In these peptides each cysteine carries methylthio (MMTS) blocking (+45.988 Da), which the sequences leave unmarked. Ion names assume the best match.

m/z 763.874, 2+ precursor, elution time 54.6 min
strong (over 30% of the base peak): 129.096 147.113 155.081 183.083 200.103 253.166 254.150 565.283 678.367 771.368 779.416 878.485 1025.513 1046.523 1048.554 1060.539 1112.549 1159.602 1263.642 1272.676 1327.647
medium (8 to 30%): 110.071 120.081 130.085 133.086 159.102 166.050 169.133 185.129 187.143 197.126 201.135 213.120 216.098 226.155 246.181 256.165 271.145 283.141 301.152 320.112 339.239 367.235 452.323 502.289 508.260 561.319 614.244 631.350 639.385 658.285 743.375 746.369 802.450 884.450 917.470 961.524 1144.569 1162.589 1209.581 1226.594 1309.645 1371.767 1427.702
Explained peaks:
- 130.085: y1-NH3
- 147.113: y1
- 200.103: b2
- 246.181: y2
- 283.141: b3-H2O
- 301.152: b3
- 320.112: internal LGC
- 508.260: y4
- 565.283: y5
- 678.367: y6
- 779.416: y7
- 878.485: y8
- 961.524: y9-CH4SO
- 1025.513: y9
- 1048.554: y10-CH4SO
- 1112.549: y10
- 1162.589: y11-CH4SO
- 1226.594: y11
- 1263.642: y12-CH4SO
- 1327.647: y12
Leading candidate: AQTNSM(+15.99)VTLGCLVK
Match probability: 0.99
PTMs: oxidation on M6
Monoisotopic mass: 1525.7303 Da
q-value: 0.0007

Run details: Taxonomy: Arabidopsis thaliana. Conditions of this sample: extract: anti-GFP immunoprecipitation. The proteins were cleaved with trypsin. Instrument: Orbitrap Exploris 480.